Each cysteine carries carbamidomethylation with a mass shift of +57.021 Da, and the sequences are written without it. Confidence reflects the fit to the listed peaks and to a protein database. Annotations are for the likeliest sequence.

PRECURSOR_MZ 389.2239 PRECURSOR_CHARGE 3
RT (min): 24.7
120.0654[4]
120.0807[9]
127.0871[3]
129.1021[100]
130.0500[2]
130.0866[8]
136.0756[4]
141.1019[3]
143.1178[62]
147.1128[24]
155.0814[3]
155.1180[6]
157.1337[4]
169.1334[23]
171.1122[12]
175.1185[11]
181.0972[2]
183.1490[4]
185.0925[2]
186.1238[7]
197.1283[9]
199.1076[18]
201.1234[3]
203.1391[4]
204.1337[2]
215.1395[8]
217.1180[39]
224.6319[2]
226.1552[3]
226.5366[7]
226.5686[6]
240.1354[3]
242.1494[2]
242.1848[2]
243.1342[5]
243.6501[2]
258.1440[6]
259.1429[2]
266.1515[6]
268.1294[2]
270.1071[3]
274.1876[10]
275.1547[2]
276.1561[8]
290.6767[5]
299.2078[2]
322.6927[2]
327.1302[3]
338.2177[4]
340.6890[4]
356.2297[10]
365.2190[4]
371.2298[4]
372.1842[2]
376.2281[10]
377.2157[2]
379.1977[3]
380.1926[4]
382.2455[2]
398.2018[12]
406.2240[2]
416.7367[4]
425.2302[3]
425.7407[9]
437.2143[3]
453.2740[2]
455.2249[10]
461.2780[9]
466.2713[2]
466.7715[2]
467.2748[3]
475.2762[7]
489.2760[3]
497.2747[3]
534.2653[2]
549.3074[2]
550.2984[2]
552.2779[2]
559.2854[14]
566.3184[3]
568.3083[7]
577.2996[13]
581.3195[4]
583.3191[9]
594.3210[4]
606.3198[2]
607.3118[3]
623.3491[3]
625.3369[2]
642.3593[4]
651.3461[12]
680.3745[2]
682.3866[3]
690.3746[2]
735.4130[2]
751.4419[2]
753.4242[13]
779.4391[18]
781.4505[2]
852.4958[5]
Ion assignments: 120.0654 = y1, 217.1180 = y2, 171.1122 = b2, 299.2078 = b3, 356.2297 = b4, 568.3083 = b6, 753.4242 = b8, 377.2157 = b8^2+, 425.7407 = b9^2+, 475.2762 = b10^2+, 199.1076 = y2-18, 290.6767 = y6-18^2+, 425.2302 = y9-18^2+, 489.2760 = y10-18^2+, 141.1019 = b3-18^2+, 338.2177 = b4-18, 550.2984 = b6-18, 735.4130 = b8-18, 416.7367 = b9-18^2+, 466.2713 = b10-18^2+, 143.1178 = a2, 270.1071 = internal GPD, 327.1302 = internal GPDG, 382.2455 = internal GKPV, 398.2018 = internal KGPD, 594.3210 = internal PDGKPV, 466.7715 = b10-18^2+ isotope
Sequences that fit:
  GLKGPDGKPVPT (prob. 99%)
Mods: none
Formula: C52H88N14O16
Protein match: ABC-type dipeptide transport system, periplasmic component (Ferpe_1462, H9UDD8)
Residues: 427-438
Species: Fervidobacterium pennivorans

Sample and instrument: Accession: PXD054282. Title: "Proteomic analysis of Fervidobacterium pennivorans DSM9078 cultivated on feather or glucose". The biological source of the sample is Fervidobacterium pennivorans DSM 9078. Conditions of this sample: strain: DSM 9078; genome: CP003260. Enzymatic digestion was performed using trypsin. Which instrument? Orbitrap Exploris 480.